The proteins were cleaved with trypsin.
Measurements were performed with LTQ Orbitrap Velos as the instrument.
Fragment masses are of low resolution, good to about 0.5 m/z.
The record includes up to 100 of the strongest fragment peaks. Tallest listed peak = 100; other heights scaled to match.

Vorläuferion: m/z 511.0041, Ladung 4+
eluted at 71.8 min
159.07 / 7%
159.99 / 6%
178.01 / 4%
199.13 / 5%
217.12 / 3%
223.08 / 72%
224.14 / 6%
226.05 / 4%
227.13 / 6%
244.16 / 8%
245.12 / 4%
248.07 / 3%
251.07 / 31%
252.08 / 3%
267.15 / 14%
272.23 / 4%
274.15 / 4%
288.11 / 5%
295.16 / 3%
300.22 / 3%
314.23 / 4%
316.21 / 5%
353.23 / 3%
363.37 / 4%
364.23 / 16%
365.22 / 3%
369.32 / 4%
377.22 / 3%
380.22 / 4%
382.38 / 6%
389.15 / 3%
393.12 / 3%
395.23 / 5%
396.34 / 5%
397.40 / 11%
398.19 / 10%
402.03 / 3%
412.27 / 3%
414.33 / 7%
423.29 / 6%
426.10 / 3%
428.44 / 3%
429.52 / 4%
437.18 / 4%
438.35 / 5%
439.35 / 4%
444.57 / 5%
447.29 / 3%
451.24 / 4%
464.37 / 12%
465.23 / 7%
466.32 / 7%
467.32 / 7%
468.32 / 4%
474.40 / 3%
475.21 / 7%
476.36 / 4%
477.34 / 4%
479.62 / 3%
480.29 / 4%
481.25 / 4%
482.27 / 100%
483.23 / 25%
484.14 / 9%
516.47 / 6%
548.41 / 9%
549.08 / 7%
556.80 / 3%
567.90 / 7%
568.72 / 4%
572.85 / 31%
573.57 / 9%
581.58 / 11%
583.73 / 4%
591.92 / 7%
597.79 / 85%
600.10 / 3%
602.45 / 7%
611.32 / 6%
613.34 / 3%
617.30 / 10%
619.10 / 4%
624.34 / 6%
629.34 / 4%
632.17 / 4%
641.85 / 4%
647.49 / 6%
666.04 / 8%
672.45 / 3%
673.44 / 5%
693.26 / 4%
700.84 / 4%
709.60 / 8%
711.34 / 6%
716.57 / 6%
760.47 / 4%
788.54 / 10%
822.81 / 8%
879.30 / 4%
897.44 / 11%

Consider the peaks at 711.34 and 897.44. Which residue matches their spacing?
gap=186.10; residue=tryptophan (W); residue mass=186.08

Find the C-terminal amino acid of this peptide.
Lysine, K.

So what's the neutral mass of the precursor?
Mass (neutral) 2039.987 Da, computed as (m/z − 1.00728) × 4.

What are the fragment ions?
y2 (244.16); y4 (480.29); y5 (617.30); y9^2+ (572.85); y10^2+ (666.04); y14^3+ (597.79); b2 (251.07); b5 (624.34); b6 (711.34); b7 (897.44); a2 (223.08); W immonium (159.07)

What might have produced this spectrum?
#1 SYFPESWLWEVHHVPK (firm)

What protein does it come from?
Complement C5 (JEQ12_008673, A0A836D8J7), residues 888 to 903; the same sequence is also encoded elsewhere (other genes: 1).